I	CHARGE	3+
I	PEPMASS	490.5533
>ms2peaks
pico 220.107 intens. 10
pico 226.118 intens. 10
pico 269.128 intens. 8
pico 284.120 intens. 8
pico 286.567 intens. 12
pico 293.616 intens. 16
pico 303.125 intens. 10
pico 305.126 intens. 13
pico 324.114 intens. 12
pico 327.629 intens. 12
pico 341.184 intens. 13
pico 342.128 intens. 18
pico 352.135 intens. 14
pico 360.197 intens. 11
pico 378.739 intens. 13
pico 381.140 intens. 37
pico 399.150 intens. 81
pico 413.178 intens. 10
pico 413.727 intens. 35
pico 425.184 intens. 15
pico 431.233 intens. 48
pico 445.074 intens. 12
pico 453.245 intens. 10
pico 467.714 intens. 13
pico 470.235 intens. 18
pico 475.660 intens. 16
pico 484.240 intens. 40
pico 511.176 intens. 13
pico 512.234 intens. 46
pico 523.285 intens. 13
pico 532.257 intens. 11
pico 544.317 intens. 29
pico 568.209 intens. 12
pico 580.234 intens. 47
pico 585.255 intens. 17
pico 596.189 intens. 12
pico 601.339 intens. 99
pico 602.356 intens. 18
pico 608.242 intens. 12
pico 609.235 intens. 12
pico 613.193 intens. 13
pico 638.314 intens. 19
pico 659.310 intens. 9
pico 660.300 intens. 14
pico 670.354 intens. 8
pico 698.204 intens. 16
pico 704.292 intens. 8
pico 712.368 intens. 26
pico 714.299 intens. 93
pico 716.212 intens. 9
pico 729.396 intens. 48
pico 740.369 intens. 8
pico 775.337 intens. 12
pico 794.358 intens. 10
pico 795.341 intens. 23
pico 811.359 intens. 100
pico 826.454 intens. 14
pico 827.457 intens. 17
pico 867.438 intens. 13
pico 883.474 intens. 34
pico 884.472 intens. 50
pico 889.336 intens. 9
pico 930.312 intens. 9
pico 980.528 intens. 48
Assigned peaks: y4 at 470.235 | y5 +D at 585.255 | y6 +E at 714.299 | y7 +P at 811.359 | b3 +PGE at 284.120 | b4 +D at 399.150 | b5 +L at 512.234 | b6 +F at 659.310 | b4-H2O at 381.140 | a5 at 484.240 | int PED at 342.128 | int EDEH at 511.176
Peptide matches:
  PGEDLFPEDEHGK | firm
Modifications: none; Calculated monoisotopic mass: 1468.6470 Da; Intensity explained: 33%; Backbone bonds with an ion: 7 of 12; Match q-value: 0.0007

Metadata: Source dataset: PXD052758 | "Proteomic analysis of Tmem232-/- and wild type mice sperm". The origin of the sample is Mus musculus. Conditions of this sample: material: sperm from caudal epididymis; time: 8 weeks old; multiplexed genotypes: Tmem232 knockout and wild type. Enzymatic digestion was performed using trypsin. The experiment used timsTOF Pro as its mass spectrometer. The peak lists were processed by MaxQuant, which moves fragments of known charge to their 1+ m/z.